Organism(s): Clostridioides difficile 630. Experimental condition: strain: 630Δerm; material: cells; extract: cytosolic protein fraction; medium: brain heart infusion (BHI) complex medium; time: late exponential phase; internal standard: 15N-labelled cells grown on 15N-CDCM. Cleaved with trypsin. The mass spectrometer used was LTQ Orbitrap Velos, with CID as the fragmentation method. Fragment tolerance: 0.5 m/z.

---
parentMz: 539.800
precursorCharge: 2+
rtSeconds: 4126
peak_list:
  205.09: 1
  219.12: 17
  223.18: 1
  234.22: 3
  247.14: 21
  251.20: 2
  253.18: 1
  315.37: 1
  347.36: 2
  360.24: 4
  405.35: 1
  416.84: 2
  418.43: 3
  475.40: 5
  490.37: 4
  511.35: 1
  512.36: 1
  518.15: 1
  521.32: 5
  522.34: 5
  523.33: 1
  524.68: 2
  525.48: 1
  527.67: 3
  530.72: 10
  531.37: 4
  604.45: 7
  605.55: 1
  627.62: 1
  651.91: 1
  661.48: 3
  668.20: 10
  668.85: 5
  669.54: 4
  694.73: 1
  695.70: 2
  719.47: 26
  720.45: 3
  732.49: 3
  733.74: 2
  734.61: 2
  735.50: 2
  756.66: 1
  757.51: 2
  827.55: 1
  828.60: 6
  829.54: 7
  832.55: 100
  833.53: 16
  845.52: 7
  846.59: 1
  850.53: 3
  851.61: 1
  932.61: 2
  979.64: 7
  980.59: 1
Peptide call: VFLDWAISK - 99%
Monoisotopic mass: 1077.5859 Da; Bond coverage: 7 of 8; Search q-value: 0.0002; Residues the ladder does not order: S8-K9
Fragment annotation: 219.12 a2+ | 234.22 y2+ | 247.14 b2+ | 347.36 y3+ | 418.43 y4+ | 475.40 b4+ | 490.37 y8++ | 530.72 prec-H2O++ | 604.45 y5+ | 605.55 y5+ isotope | 661.48 b5+ | 719.47 y6+ | 720.45 y6+ isotope | 732.49 b6+ | 832.55 y7+ | 833.53 y7+ isotope | 845.52 b7+ | 846.59 b7+ isotope | 979.64 y8+ | 980.59 y8+ isotope